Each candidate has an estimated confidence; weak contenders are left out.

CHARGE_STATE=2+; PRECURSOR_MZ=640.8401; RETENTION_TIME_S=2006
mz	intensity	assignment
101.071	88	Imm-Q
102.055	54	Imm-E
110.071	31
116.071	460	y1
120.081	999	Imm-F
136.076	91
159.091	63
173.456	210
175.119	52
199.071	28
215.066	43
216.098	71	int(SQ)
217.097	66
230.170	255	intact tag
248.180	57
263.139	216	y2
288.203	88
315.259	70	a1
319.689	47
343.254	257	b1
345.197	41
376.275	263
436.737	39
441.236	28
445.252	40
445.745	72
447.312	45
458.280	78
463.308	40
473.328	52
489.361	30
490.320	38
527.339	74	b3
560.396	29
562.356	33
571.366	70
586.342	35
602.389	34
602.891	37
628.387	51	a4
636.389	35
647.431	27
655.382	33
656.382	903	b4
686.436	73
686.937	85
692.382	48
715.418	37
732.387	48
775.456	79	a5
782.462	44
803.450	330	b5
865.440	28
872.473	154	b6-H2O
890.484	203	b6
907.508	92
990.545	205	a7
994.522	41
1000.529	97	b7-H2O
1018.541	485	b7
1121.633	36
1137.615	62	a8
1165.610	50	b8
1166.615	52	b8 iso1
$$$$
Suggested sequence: (+229.16)-LPSEFSQFP
Est. probability: 0.99
Chemical formula: C58[13C]4H90N11[15N]O17; Explained intensity: 68%; Cleavages seen: 7 of 8; From protein: Semenogelin-1 (SEMG1, P04279); Location: 32-40; Taxon: Homo sapiens; Observed mass: 1279.666 Da

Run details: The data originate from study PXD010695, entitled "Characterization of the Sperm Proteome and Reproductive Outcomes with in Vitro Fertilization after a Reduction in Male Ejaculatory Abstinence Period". Taxonomy: Homo sapiens. The sample: material: sperm from semen; clinical group: normal. Protease used: trypsin. The fragmentation method was HCD, and the measurements were made on Orbitrap Fusion.